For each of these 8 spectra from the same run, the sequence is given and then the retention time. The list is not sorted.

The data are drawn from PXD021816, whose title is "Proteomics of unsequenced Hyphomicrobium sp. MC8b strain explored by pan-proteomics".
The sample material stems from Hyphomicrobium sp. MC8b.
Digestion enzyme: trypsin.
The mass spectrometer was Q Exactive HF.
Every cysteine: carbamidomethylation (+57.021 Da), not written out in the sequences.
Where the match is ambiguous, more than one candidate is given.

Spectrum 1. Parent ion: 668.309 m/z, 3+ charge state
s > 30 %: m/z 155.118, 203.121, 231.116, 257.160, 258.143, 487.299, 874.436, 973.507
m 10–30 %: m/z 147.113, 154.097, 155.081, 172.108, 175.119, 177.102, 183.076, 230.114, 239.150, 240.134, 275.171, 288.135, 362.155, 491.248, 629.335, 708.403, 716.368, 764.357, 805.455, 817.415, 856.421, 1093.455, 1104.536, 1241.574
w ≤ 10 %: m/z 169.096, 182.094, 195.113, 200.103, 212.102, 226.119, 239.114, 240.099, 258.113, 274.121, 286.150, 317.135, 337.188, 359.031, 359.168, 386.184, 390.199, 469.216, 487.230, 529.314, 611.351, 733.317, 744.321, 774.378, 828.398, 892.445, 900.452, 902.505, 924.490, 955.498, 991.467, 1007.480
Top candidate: QAGFTQESFDKCLTDQK [0.99]
Labelled peaks: 147.113 [y1]; 275.171 [y2]; 390.199 [y3]; 491.248 [y4]; 764.357 [y6]; 892.445 [y7]; 1007.480 [y8]; 1241.574 [y10]; 200.103 [b2]; 257.160 [y2-H2O]; 258.143 [y2-NH3]; 874.436 [y7-H2O]; 182.094 [b2-H2O]; 183.076 [b2-NH3]; 239.114 [b3-H2O]; 240.099 [b3-NH3]; 386.184 [b4-H2O]; 487.230 [b5-H2O]; 744.321 [b7-H2O]; 1093.455 [b10-H2O]; 172.108 [a2]
tR = 46.0 min

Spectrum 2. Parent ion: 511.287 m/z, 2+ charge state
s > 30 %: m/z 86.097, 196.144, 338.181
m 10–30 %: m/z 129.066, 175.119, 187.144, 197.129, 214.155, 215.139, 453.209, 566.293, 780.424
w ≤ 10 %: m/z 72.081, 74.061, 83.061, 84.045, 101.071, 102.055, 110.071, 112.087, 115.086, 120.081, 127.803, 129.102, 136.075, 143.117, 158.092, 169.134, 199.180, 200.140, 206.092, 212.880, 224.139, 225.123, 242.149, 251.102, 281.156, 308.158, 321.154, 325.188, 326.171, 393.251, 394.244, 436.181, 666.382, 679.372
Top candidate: QITLLDYR [0.99]
Labelled peaks: 175.119 [y1]; 338.181 [y2]; 453.209 [y3]; 566.293 [y4]; 679.372 [y5]; 780.424 [y6]; 242.149 [b2]; 158.092 [y1-NH3]; 321.154 [y2-NH3]; 436.181 [y3-NH3]; 224.139 [b2-H2O]; 225.123 [b2-NH3]; 325.188 [b3-H2O]; 326.171 [b3-NH3]; 666.382 [b6-H2O]; 101.071 [a1]; 214.155 [a2]; 187.144 [internal IT-CO]; 197.129 [internal IT-H2O]; 215.139 [internal IT]; 74.061 [imm(T)]; 84.045 [imm(Q-NH3)]; 86.097 [imm(L/I)]; 112.087 [imm(R-NH3)]; 136.075 [imm(Y)]
tR = 59.8 min

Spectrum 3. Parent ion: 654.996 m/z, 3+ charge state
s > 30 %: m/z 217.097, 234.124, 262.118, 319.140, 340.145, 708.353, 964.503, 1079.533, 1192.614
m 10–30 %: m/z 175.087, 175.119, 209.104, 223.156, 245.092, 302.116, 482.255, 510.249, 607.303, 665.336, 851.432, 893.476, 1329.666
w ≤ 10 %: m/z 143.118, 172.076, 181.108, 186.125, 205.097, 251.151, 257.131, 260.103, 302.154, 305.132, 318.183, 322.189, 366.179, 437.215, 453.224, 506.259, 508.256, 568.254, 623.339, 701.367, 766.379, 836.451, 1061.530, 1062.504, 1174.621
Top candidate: NFGIMAHIDAGKTTTTER [0.99]
Labelled peaks: 175.119 [y1]; 506.259 [y4]; 607.303 [y5]; 708.353 [y6]; 836.451 [y7]; 893.476 [y8]; 964.503 [y9]; 1079.533 [y10]; 1192.614 [y11]; 1329.666 [y12]; 665.336 [y12^2]; 766.379 [y14^2]; 851.432 [y16^2]; 262.118 [b2]; 319.140 [b3]; 1061.530 [y10-H2O]; 1062.504 [y10-NH3]; 245.092 [b2-NH3]; 302.116 [b3-NH3]; 234.124 [a2]; 181.108 [internal AH-CO]; 186.125 [internal GK]; 205.097 [internal FG]; 209.104 [internal AH]; 223.156 [internal HI-CO]; 251.151 [internal HI]; 302.154 [internal GIM]; 318.183 [internal FGI]; 322.189 [internal AHI]; 340.145 [internal MAH]; 366.179 [internal HID]; 437.215 [internal AHID]; 453.224 [internal IMAH]
tR = 40.5 min

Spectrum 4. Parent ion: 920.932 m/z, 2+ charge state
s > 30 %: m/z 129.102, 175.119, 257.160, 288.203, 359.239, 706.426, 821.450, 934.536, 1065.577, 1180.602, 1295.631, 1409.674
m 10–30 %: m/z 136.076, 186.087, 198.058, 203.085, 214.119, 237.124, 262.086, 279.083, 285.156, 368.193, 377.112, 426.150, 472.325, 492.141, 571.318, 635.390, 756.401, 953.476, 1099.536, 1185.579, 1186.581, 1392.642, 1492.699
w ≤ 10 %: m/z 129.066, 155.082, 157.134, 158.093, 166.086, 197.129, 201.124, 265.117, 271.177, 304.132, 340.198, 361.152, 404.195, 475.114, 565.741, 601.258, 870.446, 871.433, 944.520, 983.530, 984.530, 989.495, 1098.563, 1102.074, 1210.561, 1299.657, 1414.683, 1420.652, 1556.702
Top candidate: AGGVM[+15.9949]NDDMIDAYIALR [0.99]
Labelled peaks: 175.119 [y1]; 288.203 [y2]; 359.239 [y3]; 472.325 [y4]; 635.390 [y5]; 706.426 [y6]; 821.450 [y7]; 934.536 [y8]; 1065.577 [y9]; 1180.602 [y10]; 1295.631 [y11]; 1409.674 [y12]; 1556.702 [y13]; 129.066 [b2]; 186.087 [b3]; 285.156 [b4]; 271.177 [y2-NH3]; 1392.642 [y12-NH3]; 368.193 [b5-CH4SO]; 158.093 [a3]; 257.160 [a4]; 214.119 [internal GGV]; 262.086 [internal M[+15.9949]N]; 304.132 [internal GVM[+15.9949]]; 361.152 [internal VM[+15.9949]N]; 377.112 [internal M[+15.9949]ND]; 492.141 [internal M[+15.9949]NDD]; 136.076 [imm(Y)]
tR = 79.2 min

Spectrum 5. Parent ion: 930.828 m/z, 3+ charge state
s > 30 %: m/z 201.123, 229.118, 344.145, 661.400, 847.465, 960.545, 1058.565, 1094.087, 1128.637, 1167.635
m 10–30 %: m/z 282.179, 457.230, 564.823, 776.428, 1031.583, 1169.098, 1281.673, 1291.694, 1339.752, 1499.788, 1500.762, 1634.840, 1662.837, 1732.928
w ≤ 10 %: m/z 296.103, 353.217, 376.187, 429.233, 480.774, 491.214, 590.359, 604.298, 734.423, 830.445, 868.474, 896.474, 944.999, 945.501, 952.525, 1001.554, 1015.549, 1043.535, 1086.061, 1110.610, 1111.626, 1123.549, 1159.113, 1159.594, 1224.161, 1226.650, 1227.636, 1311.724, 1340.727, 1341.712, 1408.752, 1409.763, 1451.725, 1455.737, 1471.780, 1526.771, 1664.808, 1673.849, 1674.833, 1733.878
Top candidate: DLDLFANLRPAICYPALADASSLKR [0.99]
Labelled peaks: 590.359 [y5]; 661.400 [y6]; 776.428 [y7]; 847.465 [y8]; 960.545 [y9]; 480.774 [y9^2]; 1031.583 [y10]; 1128.637 [y11]; 564.823 [y11^2]; 1291.694 [y12]; 1451.725 [y13]; 1732.928 [y16]; 944.999 [y17^2]; 1001.554 [y18^2]; 1094.087 [y20^2]; 1167.635 [y21^2]; 1224.161 [y22^2]; 1281.673 [y23^2]; 229.118 [b2]; 344.145 [b3]; 457.230 [b4]; 604.298 [b5]; 1058.565 [b9]; 1226.650 [b11]; 1339.752 [b12]; 1499.788 [b13]; 1662.837 [b14]; 830.445 [y8-NH3]; 1110.610 [y11-H2O]; 1111.626 [y11-NH3]; 1159.113 [y21-NH3^2]; 201.123 [a2]; 429.233 [a4]; 1471.780 [a13]; 1634.840 [a14]; 353.217 [internal PALA]; 376.187 [internal DLF]; 945.501 [y17^2+i]
tR = 82.1 min

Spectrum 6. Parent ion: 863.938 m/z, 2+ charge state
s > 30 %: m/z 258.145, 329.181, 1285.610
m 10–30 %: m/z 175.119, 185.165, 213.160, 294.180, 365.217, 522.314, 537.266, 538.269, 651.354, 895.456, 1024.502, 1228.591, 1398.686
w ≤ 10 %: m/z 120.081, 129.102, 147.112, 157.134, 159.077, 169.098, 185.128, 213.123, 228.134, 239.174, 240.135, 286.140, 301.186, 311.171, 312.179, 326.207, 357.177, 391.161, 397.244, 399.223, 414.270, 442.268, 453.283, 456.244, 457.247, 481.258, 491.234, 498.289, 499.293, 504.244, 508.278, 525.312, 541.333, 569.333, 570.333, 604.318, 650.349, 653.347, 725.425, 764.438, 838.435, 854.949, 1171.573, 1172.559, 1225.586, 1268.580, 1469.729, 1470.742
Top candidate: TGVAIGGFEGGQMPLHR [0.99]
Labelled peaks: 175.119 [y1]; 312.179 [y2]; 522.314 [y4]; 653.347 [y5]; 838.435 [y7]; 895.456 [y8]; 1024.502 [y9]; 1171.573 [y10]; 1228.591 [y11]; 1285.610 [y12]; 1398.686 [y13]; 1469.729 [y14]; 159.077 [b2]; 258.145 [b3]; 329.181 [b4]; 442.268 [b5]; 499.293 [b6]; 504.244 [y9-NH3^2]; 1268.580 [y12-NH3]; 240.135 [b3-H2O]; 311.171 [b4-H2O]; 301.186 [a4]; 414.270 [a5]; 157.134 [internal AI-CO]; 185.128 [internal AI]; 228.134 [internal GVA]; 391.161 [internal GGFE]; 120.081 [imm(F)]; 1470.742 [y14+i]
tR = 55.4 min

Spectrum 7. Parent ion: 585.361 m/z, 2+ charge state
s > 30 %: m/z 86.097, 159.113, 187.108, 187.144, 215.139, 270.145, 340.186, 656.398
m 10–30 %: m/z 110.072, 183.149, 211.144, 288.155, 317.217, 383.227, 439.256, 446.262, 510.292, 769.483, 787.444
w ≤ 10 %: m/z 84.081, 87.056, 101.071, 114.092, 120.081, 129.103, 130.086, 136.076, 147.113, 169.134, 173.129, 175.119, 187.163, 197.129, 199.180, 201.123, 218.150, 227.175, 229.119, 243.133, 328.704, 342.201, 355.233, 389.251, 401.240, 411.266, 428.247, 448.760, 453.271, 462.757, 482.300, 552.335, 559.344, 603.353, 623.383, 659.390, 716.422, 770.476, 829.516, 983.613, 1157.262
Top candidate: SVTLIPLEVAK [0.99]
Labelled peaks: 147.113 [y1]; 218.150 [y2]; 317.217 [y3]; 446.262 [y4]; 559.344 [y5]; 656.398 [y6]; 328.704 [y6^2]; 769.483 [y7]; 983.613 [y9]; 187.108 [b2]; 288.155 [b3]; 401.240 [b4]; 129.103 [y1-H2O]; 130.086 [y1-NH3]; 201.123 [y2-NH3]; 428.247 [y4-H2O]; 270.145 [b3-H2O]; 383.227 [b4-H2O]; 159.113 [a2]; 183.149 [internal IP-CO]; 187.144 [internal TL-CO]; 197.129 [internal TL-H2O]; 199.180 [internal LI-CO]; 211.144 [internal IP]; 215.139 [internal TL]; 227.175 [internal LI]; 229.119 [internal EV]; 243.133 [internal LE]; 340.186 [internal PLE]; 342.201 [internal LEV]; 439.256 [internal PLEV]; 453.271 [internal IPLE]; 510.292 [internal PLEVA]; 84.081 [imm(K-NH3)]; 86.097 [imm(L/I)]
tR = 71.9 min

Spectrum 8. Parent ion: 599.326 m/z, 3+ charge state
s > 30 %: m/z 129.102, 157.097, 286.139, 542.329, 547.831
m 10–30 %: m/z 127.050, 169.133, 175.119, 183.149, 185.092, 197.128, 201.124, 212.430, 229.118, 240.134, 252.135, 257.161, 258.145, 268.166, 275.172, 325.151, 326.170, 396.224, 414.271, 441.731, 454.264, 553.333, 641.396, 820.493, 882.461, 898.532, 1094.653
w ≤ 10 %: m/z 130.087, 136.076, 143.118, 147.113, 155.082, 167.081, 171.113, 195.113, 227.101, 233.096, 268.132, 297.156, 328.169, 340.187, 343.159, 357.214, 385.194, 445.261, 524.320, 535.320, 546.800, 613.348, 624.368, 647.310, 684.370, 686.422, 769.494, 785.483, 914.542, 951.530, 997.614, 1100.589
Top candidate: GDLGVEMPVEKVPGIQK [0.99]
Labelled peaks: 147.113 [y1]; 275.172 [y2]; 542.329 [y5]; 641.396 [y6]; 769.494 [y7]; 898.532 [y8]; 997.614 [y9]; 1094.653 [y10]; 547.831 [y10^2]; 613.348 [y11^2]; 286.139 [b3]; 343.159 [b4]; 129.102 [y1-H2O]; 130.087 [y1-NH3]; 257.161 [y2-H2O]; 624.368 [y6-NH3]; 268.132 [b3-H2O]; 325.151 [b4-H2O]; 258.145 [a3]; 268.166 [internal PGI]; 326.170 [internal PVE]; 328.169 [internal MPV]; 357.214 [internal VEK]; 396.224 [internal PGIQ]; 454.264 [internal PVEK]; 553.333 [internal PVEKV]
tR = 59.9 min